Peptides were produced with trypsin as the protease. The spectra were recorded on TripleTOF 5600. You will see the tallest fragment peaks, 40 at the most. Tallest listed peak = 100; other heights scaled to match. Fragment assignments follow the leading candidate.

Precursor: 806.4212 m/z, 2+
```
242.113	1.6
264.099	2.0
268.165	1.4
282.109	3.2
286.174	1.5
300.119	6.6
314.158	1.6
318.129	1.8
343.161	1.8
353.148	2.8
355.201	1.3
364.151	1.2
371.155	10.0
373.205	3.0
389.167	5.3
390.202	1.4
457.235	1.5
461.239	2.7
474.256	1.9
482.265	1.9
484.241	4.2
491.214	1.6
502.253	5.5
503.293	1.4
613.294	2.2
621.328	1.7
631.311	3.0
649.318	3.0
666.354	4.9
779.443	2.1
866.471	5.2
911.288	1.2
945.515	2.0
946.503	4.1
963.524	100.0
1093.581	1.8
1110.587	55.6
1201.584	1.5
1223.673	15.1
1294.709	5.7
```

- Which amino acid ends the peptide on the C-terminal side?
  R (arginine).

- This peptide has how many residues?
  Residues: 14.

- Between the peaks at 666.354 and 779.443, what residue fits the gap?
  Spacing 113.089 -> leucine or isoleucine (L/I), residue mass 113.084.

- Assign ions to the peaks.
  503.293 y4, 666.354 y5, 779.443 y6, 866.471 y7, 963.524 y8, 482.265 y8++, 1110.587 y9, 1223.673 y10, 1294.709 y11, 318.129 b3, 389.167 b4, 502.253 b5, 649.318 b6, 945.515 y8-H2O, 300.119 b3-H2O, 371.155 b4-H2O, 484.241 b5-H2O, 631.311 b6-H2O, 474.256 a5, 268.165 internal TAL-H2O, 286.174 internal TAL, 373.205 internal STAL, 461.239 internal PSIY

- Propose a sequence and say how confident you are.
  ESTALFPSIYLNTR
Match confidence: 0.99
Runners-up: none

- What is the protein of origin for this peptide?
  Hyaluronidase (SPAM1, A0A8D0XRK2), residues 255 to 268.